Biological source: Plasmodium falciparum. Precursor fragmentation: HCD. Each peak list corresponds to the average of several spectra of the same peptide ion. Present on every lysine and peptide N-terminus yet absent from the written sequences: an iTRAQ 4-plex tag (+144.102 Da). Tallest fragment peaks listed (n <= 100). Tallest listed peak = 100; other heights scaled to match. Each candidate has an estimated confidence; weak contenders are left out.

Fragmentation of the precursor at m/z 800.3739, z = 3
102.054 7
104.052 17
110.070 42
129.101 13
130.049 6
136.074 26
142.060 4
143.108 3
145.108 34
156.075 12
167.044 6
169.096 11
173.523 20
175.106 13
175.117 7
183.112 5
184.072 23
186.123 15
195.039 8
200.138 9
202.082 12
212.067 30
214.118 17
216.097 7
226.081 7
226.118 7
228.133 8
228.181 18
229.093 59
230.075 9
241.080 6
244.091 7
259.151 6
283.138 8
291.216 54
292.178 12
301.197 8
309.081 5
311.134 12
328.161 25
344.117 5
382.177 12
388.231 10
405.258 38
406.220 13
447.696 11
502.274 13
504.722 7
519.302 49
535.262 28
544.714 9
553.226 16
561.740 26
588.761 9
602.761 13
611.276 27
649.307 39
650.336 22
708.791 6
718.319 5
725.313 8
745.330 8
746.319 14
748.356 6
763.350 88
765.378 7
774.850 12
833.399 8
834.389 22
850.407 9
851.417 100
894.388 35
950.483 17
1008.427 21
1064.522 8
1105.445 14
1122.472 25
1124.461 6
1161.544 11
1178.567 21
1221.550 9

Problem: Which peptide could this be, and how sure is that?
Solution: {"FNENNMNNVNNVSNMNNK": "99%"}

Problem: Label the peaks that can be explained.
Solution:
851.417	y6
763.350	b5
229.093	int(NN)
291.216	y1
519.302	y3
649.307	b4
405.258	y2
894.388	b6
145.108	intact tag
535.262	b3
328.161	int(NNV)
1122.472	b8
184.072	int(SN-H2O)
834.389	y6-NH3
650.336	y4
1178.567	y9
1008.427	b7
214.118	int(NV)
950.483	y7
104.052	imm(M)
186.123	int(NV-CO)
746.319	b5-NH3
1105.445	b8-NH3
502.274	y3-NH3
406.220	b2
202.082	int(SN)
292.178	b1
1161.544	y9-NH3
388.231	y2-NH3
1221.550	b9
1064.522	y8
833.399	y6-H2O
745.330	b5-H2O
226.081	int(NE-H2O)
244.091	int(NE)
102.054	imm(E)
216.097	int(NE-CO)

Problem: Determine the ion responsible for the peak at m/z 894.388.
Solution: mz=894.388; ion=b6; description=the first 6 residues (FNENNM), charge 1+

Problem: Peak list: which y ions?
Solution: y1, y2, y3, y4, y6, y7, y8 and y9.